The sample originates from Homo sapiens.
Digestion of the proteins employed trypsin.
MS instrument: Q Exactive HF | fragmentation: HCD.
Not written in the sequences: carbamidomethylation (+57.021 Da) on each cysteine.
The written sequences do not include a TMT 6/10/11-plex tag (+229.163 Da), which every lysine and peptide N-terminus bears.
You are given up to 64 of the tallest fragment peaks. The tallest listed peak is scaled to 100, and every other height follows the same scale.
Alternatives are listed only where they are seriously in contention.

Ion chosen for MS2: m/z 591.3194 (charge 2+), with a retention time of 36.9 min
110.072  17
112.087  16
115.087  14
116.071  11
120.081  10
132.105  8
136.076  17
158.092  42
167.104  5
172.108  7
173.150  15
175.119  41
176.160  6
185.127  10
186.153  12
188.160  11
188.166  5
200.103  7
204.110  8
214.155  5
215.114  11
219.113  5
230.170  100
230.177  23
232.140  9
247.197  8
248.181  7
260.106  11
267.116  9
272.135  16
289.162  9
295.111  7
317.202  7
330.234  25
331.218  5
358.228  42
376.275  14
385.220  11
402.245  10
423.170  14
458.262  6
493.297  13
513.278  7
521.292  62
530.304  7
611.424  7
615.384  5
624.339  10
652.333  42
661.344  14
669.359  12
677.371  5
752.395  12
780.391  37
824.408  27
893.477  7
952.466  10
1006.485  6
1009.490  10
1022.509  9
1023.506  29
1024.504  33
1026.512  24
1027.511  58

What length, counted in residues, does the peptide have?
Number of residues: 8.

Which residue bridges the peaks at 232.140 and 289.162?
The gap is 57.022, which matches glycine (G), residue mass 57.021.

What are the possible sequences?
1) QYMQLGGR: 0.99

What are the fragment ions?
230.170 cleaved tag | 521.292 b2 | 652.333 b3 | 358.228 b1 | 158.092 y1-NH3 | 175.119 y1 | 780.391 b4 | 824.408 y7 | 330.234 a1 | 136.076 imm. Y | 112.087 imm. R-NH3 | 272.135 y3-NH3 | 423.170 internal YMQ | 661.344 y6 | 493.297 a2 | 752.395 a4 | 260.106 internal MQ | 385.220 y4-NH3 | 215.114 y2-NH3 | 402.245 y4 | 624.339 a3 | 289.162 y3 | 232.140 y2 | 267.116 internal YM-CO | 295.111 internal YM | 530.304 y5 | 893.477 b5 | 513.278 y5-NH3

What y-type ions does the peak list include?
y1, y2, y3, y4, y5, y6 and y7.

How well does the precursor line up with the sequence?
Computed m/z 591.3186, giving +1.4 ppm error.